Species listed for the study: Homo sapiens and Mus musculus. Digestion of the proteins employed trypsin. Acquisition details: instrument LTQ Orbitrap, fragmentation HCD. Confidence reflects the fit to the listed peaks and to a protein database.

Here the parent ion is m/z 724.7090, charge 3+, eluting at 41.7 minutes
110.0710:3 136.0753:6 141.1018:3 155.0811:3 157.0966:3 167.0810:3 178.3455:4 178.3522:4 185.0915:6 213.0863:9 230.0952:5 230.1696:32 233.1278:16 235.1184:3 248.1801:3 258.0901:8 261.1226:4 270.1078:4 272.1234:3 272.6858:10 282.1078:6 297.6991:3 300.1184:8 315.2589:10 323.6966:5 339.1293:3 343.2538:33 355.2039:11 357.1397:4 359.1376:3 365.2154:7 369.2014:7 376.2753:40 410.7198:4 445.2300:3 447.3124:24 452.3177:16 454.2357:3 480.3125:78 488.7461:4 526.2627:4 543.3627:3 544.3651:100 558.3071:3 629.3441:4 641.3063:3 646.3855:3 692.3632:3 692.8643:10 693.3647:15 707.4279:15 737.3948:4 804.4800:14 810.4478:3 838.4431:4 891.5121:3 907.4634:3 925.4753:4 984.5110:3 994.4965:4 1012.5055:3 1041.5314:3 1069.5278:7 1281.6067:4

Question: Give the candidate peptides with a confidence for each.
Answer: (+229.16)-LHPC(+57.02)TSSGPDSPYPAK(+229.16)
Confidence in the match: 0.99
Lower-ranked matches: nothing close

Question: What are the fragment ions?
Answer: 110.07 Imm-H | 136.08 Imm-Y | 155.08 internal GP | 157.10 internal SP-CO | 167.08 internal SP-H2O | 185.09 internal SP | 213.09 internal PD | 230.10 internal PC(+57.02)-CO | 230.17 cleaved tag | 233.13 internal PY-CO | 235.12 internal HP | 258.09 internal PC(+57.02) | 261.12 internal PY | 270.11 internal GPD | 272.69 y3++ | 282.11 internal PDS-H2O | 300.12 internal PDS | 315.26 a1 | 343.25 b1 | 357.14 internal SGPD | 359.14 internal PC(+57.02)T | 369.20 b4++ | 376.28 y1 | 410.72 b5-H2O++ | 447.31 y2 | 452.32 a2 | 454.24 b6-H2O++ | 480.31 b2 | 526.26 b8-H2O++ | 544.37 y3 | 641.31 b10++ | 707.43 y4 | 737.39 b4 | 804.48 y5 | 810.45 a5 | 838.44 b5 | 891.51 y6 | 907.46 b6-H2O | 925.48 b6 | 984.51 a7 | 994.50 b7-H2O | 1012.51 b7 | 1041.53 a8 | 1069.53 b8 | 1281.61 b10

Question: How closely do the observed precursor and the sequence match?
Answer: Calculated m/z: 724.7102; error: -1.6 ppm.